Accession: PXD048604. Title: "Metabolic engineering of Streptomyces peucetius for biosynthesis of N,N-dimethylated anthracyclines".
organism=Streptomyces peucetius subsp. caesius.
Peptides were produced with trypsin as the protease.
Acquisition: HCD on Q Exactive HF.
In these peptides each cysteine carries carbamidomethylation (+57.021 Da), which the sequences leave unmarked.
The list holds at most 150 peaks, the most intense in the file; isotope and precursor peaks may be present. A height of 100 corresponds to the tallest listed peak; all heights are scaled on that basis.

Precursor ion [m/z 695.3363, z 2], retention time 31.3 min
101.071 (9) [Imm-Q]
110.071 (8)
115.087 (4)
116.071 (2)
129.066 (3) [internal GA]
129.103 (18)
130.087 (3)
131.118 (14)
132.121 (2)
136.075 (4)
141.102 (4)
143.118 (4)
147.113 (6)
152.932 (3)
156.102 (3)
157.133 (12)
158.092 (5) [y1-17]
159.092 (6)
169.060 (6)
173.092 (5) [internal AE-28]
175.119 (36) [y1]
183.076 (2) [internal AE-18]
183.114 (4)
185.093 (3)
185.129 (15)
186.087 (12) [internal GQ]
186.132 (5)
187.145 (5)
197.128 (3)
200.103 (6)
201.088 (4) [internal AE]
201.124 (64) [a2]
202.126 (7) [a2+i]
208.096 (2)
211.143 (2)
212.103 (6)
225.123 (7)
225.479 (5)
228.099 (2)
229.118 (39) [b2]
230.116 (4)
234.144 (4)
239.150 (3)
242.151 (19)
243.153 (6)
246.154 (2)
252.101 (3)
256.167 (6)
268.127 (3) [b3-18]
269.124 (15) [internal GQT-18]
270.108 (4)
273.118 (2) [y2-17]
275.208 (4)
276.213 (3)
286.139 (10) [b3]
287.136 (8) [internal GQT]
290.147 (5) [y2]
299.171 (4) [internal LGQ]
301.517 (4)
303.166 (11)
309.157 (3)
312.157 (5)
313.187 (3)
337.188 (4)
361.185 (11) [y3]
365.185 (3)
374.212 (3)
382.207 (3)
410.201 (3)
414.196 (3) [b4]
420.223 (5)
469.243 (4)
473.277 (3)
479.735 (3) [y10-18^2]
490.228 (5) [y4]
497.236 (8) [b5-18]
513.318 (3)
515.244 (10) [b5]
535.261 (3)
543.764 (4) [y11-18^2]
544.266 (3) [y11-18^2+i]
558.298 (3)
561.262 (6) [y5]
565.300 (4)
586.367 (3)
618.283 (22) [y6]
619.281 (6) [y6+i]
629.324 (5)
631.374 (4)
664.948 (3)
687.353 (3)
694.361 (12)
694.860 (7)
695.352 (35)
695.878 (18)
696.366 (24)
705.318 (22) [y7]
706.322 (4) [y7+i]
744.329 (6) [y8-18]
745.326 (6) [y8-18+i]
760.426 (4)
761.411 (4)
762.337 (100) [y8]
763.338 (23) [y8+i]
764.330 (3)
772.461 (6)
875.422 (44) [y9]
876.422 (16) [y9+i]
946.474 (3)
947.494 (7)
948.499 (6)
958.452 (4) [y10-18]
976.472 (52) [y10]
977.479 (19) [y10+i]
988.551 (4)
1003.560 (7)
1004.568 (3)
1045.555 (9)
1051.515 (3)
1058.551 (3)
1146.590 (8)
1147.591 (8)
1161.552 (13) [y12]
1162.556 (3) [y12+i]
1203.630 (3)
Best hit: DLGQTLGSGAEADR
Certainty: 99%
PTMs: none | Monoisotopic mass: 1388.6532 Da | Mass error: +3.5 ppm | Backbone bonds with an ion: 12 of 13 | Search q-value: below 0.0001 | Precursor neutral mass: 1388.658 Da